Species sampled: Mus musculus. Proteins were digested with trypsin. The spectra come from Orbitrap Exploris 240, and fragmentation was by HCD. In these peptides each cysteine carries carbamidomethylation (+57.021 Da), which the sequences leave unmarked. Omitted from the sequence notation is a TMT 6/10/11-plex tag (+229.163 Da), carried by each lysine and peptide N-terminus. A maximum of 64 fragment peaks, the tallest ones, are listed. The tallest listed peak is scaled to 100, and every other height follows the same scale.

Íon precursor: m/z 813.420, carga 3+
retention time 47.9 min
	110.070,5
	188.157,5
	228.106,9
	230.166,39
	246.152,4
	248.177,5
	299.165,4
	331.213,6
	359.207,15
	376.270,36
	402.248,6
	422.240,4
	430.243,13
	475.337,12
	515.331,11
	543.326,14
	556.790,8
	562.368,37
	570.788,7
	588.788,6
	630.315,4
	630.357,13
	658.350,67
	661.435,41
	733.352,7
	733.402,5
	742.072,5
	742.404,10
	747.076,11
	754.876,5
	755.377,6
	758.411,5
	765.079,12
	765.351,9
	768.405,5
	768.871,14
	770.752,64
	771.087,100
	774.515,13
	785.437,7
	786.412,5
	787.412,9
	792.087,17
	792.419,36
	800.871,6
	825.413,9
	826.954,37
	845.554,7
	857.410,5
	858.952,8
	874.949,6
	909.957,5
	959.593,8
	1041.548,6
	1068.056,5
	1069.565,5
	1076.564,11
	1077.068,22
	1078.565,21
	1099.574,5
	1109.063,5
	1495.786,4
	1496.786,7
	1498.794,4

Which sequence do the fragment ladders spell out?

Charge 3+ and m/z 813.420 put the neutral mass of the precursor at 2437.238 Da.

From a start of water plus a proton (19.018), the y ions read from the C-terminal end:
y1 376.270: +357.252 = K(+229.16)
y2 475.337: +99.067 = V
y3 562.368: +87.031 = S
y4 661.435: +99.067 = V
y5 774.515: +113.080 = L/I
y6 845.554: +71.039 = A
y7 959.593: +114.039 = N
Delta (MH+ - last y): 1478.65 = a gap of unknown composition

With a proton (1.007) as the starting point, the b ladder from the N-terminus reads:
b1 359.207: +358.200 = E with the terminal +229.16
b2 430.243: +71.036 = A
b3 543.326: +113.083 = L/I
b4 658.350: +115.024 = D

Joining the ladders at b 658.350 and y 959.593: 821.31 = a gap of unknown composition

Combined: EALD<821.31>NALVSVK. These steps give only the mass of each gap. I and L are not distinguished.

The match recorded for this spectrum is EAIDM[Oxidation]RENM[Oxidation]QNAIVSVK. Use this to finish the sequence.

821.31 = M[Oxidation]RENM[Oxidation]Q (calculated 821.316)
Peptide mass: 2437.271 Da (calculated).

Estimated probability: 0.99
Ions assigned:
- 376.270: y1
- 475.337: y2
- 562.368: y3
- 661.435: y4
- 774.515: y5
- 845.554: y6
- 959.593: y7
- 359.207: b1
- 430.243: b2
- 543.326: b3
- 658.350: b4
- 331.213: a1
- 402.248: a2
- 515.331: a3
- 630.357: a4
- 792.087: precursor-CH4SO 3+
- 299.165: internal-NAI
- 230.166: cleaved tag
- 792.419: precursor-CH4SO 3+ iso1